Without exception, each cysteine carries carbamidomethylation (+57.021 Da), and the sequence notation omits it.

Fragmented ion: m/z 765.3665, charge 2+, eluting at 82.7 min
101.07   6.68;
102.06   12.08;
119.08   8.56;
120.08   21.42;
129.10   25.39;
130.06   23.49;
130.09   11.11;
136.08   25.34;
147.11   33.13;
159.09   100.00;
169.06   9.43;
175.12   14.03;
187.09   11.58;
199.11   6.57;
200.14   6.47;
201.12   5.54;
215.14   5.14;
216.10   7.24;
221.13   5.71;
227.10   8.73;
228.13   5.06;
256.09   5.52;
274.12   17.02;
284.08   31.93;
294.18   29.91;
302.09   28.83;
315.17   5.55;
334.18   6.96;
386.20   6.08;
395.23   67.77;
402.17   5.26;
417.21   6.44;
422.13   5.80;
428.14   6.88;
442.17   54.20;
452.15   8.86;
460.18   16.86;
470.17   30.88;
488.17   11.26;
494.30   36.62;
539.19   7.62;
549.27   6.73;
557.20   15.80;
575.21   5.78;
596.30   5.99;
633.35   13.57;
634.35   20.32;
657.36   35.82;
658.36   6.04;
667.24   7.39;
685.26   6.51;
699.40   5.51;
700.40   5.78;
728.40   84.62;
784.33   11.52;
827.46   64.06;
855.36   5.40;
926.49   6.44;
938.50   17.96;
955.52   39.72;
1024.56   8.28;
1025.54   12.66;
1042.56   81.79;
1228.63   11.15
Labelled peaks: y1 147.11; y2 294.18; y3 395.23; y4 494.30; y5 657.36; y6 728.40; y7 827.46; y8 955.52; y9 1042.56; y10 1228.63; b3 302.09; b4 488.17; b5 575.21; y1-H2O 129.10; y1-NH3 130.09; y8-NH3 938.50; b2-H2O 169.06; b3-H2O 284.08; b4-H2O 470.17; b5-H2O 557.20; b6-H2O 685.26; b7-H2O 784.33; b8-H2O 855.36; a1 102.06; a4 460.18; internal-QV-CO 200.14; internal-VT 201.12; internal-SQ 216.10; internal-QV 228.13; internal-WS 274.12; internal-SQV 315.17; internal-VAY 334.18; internal-SQVA 386.20; internal-WSQ 402.17; immonium Q 101.07; immonium F 120.08; immonium Y 136.08; immonium W 159.09
Candidate: EGDWSQVAYVTFK, secure, 99%
Elemental formula: C71H100N16O22 | Theoretical neutral mass: 1528.7198 Da | Error: -0.9 ppm | Explained intensity: 77% | Cleavages seen: 10 of 12 | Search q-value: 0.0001 | Residues whose order the peaks leave open: E1-D3

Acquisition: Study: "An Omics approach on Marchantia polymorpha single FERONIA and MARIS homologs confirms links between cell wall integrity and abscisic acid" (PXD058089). The origin of the sample is Marchantia polymorpha. The protein sample was treated with trypsin for digestion. Fragmentation: HCD; instrument: Q Exactive Plus.